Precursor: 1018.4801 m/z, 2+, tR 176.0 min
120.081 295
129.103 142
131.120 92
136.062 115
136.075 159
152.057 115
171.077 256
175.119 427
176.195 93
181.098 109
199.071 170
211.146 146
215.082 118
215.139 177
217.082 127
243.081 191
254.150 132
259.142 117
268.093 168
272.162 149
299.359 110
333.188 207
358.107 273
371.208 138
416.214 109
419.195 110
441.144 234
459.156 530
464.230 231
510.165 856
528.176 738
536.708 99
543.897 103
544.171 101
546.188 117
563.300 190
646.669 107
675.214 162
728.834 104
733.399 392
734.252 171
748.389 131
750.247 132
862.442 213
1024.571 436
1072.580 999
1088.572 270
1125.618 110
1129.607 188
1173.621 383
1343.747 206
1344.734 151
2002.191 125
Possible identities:
#1 C[+39.9949]VDTSM[+15.9949]GLTPLEGLVMGTR, 75%
#2 anything else, 25%
Annotation: {"y10": 1072.580, "b5-H2O": 528.176, "b4": 459.156, "y1": 175.119, "y7": 733.399, "y11": 1173.621, "b3": 358.107, "b4-H2O": 441.144, "y4": 464.230, "y8": 862.442, "y3": 333.188, "y13": 1343.747, "b2": 243.081, "y5": 563.300, "int. LT": 215.139, "int. DT-H2O": 199.071, "b6-H2O": 675.214, "int. GLT": 272.162, "int. PL": 211.146, "int. GLT-H2O": 254.150, "b7": 750.247, "int. DT": 217.082, "a2": 215.082, "b5": 546.188, "y2-NH3": 259.142, "int. M[+15.9949]GLT": 419.195}

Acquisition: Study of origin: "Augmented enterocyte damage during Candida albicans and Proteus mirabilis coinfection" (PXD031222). Species in the dataset: Candida albicans and Proteus mirabilis HI4320. Sample details: strain: HI4320; medium: KBM cell culture medium; treatment: none (unconditioned medium); time: 5 h. Digest: trypsin. Tandem mass spectra were obtained on Q Exactive HF.